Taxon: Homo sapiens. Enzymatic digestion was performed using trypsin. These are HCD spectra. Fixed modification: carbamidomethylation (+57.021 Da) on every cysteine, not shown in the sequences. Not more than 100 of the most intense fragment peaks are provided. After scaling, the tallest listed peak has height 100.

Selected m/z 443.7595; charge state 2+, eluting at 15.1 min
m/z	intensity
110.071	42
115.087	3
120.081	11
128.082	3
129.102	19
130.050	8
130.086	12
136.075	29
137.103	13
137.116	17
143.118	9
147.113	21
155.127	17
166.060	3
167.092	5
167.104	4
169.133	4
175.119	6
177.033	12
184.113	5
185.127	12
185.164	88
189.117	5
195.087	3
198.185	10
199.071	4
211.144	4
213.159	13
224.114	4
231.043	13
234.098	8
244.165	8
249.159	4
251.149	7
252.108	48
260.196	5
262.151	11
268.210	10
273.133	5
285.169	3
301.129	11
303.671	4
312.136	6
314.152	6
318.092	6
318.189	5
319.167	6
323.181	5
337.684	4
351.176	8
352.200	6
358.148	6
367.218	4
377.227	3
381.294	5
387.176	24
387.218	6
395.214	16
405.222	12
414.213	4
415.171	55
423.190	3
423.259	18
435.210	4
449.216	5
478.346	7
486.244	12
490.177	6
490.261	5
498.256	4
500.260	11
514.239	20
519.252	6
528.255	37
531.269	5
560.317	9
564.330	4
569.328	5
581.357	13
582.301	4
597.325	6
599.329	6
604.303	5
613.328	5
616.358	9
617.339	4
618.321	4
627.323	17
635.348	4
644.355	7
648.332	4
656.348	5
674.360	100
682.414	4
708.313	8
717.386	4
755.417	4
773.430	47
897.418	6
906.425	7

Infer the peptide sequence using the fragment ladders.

Precursor m/z = 443.7595, charge = 2+, neutral mass = 885.504 Da.

Start at 19.018 (water plus a proton) and follow the y series from the C-terminus:
y1 147.113: +128.095 = K
y2 260.196: +113.083 = L/I
y3 423.259: +163.063 = Y
y4 560.317: +137.058 = H
y5 617.339: +57.022 = G
y6 674.360: +57.021 = G
y7 773.430: +99.070 = V
From the last y ion up to MH+: 113.08 = L/I

b series (read from the N-terminus; start 1.007, a proton):
b2 213.159: +212.152 = a gap consistent with L/I + V
b? 627.323: +414.164 = a gap (residues unknown)
Step from the last b ion to MH+ less water: 241.18 = a gap consistent with K + L/I

It matches IVGGHYLK, which is 885.507 Da by calculation. The masses do not tell L from I, so that choice is not read from the ladders.

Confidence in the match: very strong, 99%
Assignments: [(110.071, "imm(H)"), (129.102, "y(1)-18"), (130.086, "y(1)-17"), (136.075, "imm(Y)"), (147.113, "y(1)"), (185.164, "a(2)"), (213.159, "b(2)"), (252.108, "int. GGH"), (260.196, "y(2)"), (337.684, "y(6)^2"), (351.176, "int. VGGH"), (358.148, "int. GHY"), (387.218, "y(7)^2"), (414.213, "int. HYL"), (415.171, "int. GGHY"), (423.259, "y(3)"), (560.317, "y(4)"), (599.329, "a(6)"), (617.339, "y(5)"), (627.323, "b(6)"), (674.360, "y(6)"), (773.430, "y(7)")]